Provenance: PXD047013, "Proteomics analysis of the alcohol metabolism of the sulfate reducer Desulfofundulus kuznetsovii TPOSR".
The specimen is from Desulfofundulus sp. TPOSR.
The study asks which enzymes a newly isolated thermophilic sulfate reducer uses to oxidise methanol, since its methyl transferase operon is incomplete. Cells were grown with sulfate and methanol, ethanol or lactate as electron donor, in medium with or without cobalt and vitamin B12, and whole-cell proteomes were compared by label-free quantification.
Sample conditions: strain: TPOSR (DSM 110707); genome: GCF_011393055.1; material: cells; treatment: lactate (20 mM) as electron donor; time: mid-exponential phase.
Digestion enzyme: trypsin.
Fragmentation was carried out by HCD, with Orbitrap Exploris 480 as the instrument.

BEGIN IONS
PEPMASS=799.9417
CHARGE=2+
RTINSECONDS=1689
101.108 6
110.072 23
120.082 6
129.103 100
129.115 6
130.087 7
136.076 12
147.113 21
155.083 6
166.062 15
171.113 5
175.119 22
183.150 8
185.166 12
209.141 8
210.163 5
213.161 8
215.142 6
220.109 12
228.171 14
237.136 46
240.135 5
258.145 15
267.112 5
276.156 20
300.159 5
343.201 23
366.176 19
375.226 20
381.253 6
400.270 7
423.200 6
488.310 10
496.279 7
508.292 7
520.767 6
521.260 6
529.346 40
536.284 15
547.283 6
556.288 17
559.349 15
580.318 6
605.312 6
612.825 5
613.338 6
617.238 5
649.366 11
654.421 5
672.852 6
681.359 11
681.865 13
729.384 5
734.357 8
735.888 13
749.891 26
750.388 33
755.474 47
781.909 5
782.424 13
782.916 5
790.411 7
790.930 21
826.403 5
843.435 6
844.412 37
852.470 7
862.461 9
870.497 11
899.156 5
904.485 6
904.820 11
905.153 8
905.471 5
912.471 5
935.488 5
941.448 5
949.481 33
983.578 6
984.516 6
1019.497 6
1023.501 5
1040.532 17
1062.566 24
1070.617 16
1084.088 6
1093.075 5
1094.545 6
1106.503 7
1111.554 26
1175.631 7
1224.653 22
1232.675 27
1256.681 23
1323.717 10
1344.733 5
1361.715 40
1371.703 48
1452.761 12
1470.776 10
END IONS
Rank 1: KVN(+0.98)GESLDPVALVEK (almost certain, 99%)
Chemical formula: C70H119N17O25 | Mass error: +7.8 ppm | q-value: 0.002 | Precursor neutral mass: 1597.869 Da | Stretches of unproven order: G4-E5
Fragment ions: [(147.113, "y1+"), (276.156, "y2+"), (375.226, "y3+"), (488.310, "y4+"), (559.349, "y5+"), (755.474, "y7+"), (870.497, "y8+"), (983.578, "y9+"), (1070.617, "y10+"), (1256.681, "y12+"), (1371.703, "y13+"), (1470.776, "y14+"), (735.888, "y14++"), (228.171, "b2+"), (343.201, "b3+"), (729.384, "b7+"), (844.412, "b8+"), (941.448, "b9+"), (1040.532, "b10+"), (520.767, "b10++"), (1111.554, "b11+"), (556.288, "b11++"), (1224.653, "b12+"), (612.825, "b12++"), (1323.717, "b13+"), (1452.761, "b14+"), (129.103, "y1-H2O+"), (130.087, "y1-NH3+"), (258.145, "y2-H2O+"), (210.163, "b2-H2O+"), (826.403, "b8-H2O+"), (1023.501, "b10-NH3+"), (1094.545, "b11-NH3+"), (547.283, "b11-H2O++"), (101.108, "a1+"), (790.930, "precursor-H2O++"), (171.113, "VA internal"), (185.166, "LV-CO internal"), (213.161, "LV internal"), (381.253, "PVAL internal")]